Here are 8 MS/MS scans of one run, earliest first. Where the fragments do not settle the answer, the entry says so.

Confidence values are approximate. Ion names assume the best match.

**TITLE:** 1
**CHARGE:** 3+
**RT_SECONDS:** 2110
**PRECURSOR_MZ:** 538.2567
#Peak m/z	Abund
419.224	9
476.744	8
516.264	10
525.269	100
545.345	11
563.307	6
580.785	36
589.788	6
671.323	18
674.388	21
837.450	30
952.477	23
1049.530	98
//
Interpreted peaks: -
Peptide: none found

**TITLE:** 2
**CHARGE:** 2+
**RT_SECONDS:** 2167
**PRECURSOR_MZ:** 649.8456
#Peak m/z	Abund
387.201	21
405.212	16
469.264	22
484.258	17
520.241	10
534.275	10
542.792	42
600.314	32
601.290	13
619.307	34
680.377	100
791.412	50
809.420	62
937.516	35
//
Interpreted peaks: 484.258 y3 +W(+3.99)FK, 680.377 y5 +PV, 809.420 y6 +E, 405.212 y6^2+, 937.516 y7 +K, 469.264 y7^2+, 542.792 y8^2+ +F, 600.314 y9^2+ +D, 619.307 b5, 791.412 y6-18, 534.275 y8-17^2+, 601.290 b5-18, 387.201 internal PVW(+3.99), 520.241 internal DFKE
Peptide: VDFKEPVW(+3.99)FK [85%]; else something else [15%]
PTMs: oxidation to kynurenine on W8; Formula: C64H91N13O16; Error: +4.6 ppm; Share of listed intensity explained: 100%; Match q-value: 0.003; Organism: Arabidopsis thaliana; Residues the ladder does not order: P6-V7, W8-K10

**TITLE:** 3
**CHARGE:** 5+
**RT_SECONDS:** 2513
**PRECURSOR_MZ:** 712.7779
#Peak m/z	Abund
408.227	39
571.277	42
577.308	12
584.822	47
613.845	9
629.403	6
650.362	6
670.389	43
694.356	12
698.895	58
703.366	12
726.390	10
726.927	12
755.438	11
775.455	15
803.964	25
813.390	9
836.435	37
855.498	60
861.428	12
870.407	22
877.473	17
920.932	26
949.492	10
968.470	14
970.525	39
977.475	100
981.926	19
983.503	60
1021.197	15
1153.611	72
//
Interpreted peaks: 629.403 y6, 855.498 y8 +PE, 970.525 y9 +D, 613.845 y11^2+ +AK(+57.02), 670.389 y12^2+ +L, 698.895 y13^2+ +G, 755.438 y14^2+ +L, 803.964 y15^2+ +P, 726.390 y21^3+, 1021.197 y28^3+, 977.475 b18^2+, 968.470 b18-18^2+
Peptide: ITNGLDFEDKLHPGGPFDPLGLAK(+57.02)DPEQGALLK [35%]; else something else [65%]

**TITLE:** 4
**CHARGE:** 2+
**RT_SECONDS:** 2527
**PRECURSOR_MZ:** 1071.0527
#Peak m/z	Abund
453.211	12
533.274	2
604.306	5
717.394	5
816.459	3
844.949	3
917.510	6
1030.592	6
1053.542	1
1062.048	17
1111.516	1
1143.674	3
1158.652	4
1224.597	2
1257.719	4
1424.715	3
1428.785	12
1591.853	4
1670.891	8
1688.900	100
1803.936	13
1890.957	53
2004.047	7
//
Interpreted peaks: 533.274 y5, 604.306 y6 +A, 717.394 y7 +I, 816.459 y8 +V, 917.510 y9 +T, 1030.592 y10 +L, 1143.674 y11 +L, 1257.719 y12 +N, 1428.785 y14 +GN, 1688.900 y16 +P(+15.99)F, 844.949 y16^2+, 1803.936 y17 +D, 1890.957 y18 +S, 2004.047 y19 +L, 453.211 b4, 1111.516 b10, 1224.597 b11 +L, 1424.715 b13 +TV, 1670.891 y16-18, 1062.048 parent-18^2+
Peptide: HLSDP(+15.99)FGNNLLTVIAGTAER [65%]; else something else [35%]

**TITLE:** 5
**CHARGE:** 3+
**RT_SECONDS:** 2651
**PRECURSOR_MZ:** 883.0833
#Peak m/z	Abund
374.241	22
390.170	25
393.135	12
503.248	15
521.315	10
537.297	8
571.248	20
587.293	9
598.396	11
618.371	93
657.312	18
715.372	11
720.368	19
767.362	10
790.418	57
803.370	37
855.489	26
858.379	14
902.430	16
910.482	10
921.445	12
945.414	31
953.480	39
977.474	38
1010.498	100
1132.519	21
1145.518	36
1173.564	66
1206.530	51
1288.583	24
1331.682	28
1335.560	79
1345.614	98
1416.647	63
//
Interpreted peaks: 374.241 y4, 521.315 y5 +F, 618.371 y6 +P, 790.418 y7 +D(+57.02), 953.480 y8 +Y, 1010.498 y9 +G, 1173.564 y10 +Y, 587.293 y10^2+, 1288.583 y11 +D, 1345.614 y12 +G, 1416.647 y13 +A, 1132.519 b10, 390.170 internal PEY
Peptide: SEIPEYLNGEVAGDYGYD(+57.02)PFGLGK [40%]; else something else [60%]

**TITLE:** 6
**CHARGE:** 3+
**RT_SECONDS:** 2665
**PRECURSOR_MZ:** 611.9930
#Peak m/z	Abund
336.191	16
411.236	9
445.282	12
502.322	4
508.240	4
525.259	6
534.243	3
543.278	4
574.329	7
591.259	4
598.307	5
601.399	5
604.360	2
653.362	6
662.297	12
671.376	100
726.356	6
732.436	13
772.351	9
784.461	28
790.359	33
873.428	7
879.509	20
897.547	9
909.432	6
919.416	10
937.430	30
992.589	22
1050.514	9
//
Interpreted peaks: 445.282 y4, 574.329 y5 +E, 671.376 y6 +P, 336.191 y6^2+, 784.461 y7 +I, 897.547 y8 +I, 534.243 b4, 591.259 b5 +G, 662.297 b6 +A, 790.359 b8 +AG, 937.430 b9 +F, 1050.514 b10 +I, 653.362 y6-18, 772.351 b8-18, 873.428 b9-64, 919.416 b9-18, 909.432 a9
Peptide: W(+15.99)AM(+15.99)LGAAGFIIPEALNK [70%]; else something else [30%]

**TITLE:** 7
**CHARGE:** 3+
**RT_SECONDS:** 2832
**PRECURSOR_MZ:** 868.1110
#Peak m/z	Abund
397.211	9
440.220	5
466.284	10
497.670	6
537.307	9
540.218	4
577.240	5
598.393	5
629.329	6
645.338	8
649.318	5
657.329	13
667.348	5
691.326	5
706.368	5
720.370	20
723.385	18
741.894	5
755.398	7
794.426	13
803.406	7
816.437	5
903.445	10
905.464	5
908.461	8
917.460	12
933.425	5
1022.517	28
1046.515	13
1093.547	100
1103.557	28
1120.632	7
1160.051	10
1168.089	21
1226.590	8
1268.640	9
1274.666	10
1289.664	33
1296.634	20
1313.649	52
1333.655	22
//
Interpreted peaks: 537.307 y5, 723.385 y6 +W, 794.426 y7 +A, 908.461 y8 +N, 1022.517 y9 +N, 1093.547 y10 +A, 1289.664 y12 +PV, 645.338 y12^2+, 1046.515 y19^2+, 1103.557 y20^2+ +N, 1168.089 y21^2+ +E, 397.211 b4, 1313.649 b12, 657.329 b12^2+, 755.398 b14^2+ +PV, 706.368 y6-17, 816.437 b8-18, 1296.634 b12-17
Peptide: GPLENLLD(-18.01)HLDNPVANNAWAFATK [20%]; else GPLENLLDHLD(-18.01)NPVANNAWAFATK [15%]; else something else [65%]

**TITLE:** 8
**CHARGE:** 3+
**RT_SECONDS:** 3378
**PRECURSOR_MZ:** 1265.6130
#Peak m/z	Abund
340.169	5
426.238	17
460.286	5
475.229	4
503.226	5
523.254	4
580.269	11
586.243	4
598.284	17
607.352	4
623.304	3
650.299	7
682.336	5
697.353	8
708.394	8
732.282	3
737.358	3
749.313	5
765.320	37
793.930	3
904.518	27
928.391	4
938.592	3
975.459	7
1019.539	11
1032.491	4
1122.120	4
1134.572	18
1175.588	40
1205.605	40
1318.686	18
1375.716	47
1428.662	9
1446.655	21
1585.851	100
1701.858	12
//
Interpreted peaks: 607.352 y5, 708.394 y6 +T, 904.518 y8 +PV, 1019.539 y9 +D, 1134.572 y10 +D, 1205.605 y11 +A, 1318.686 y12 +L, 1375.716 y13 +G, 1585.851 y15 +PL, 1175.588 y22^2+, 426.238 b4, 598.284 b6 +DG, 697.353 b7 +V, 523.254 b5-18, 580.269 b6-18, 503.226 internal PGGQY, 650.299 internal PGGQYF
Peptide: (+27.99)-INGLDGVGEGNDLYPGGQYFDPLGLADDPVTFAELK [35%]; else something else [65%]

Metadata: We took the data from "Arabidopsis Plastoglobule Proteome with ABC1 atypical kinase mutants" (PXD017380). The biological source of the sample is Arabidopsis thaliana. Conditions of this sample: strain: Col-0; time: 2.5 weeks growth; medium: soil, 16 hour photoperiod. The digestion used trypsin. Which instrument? Q Exactive.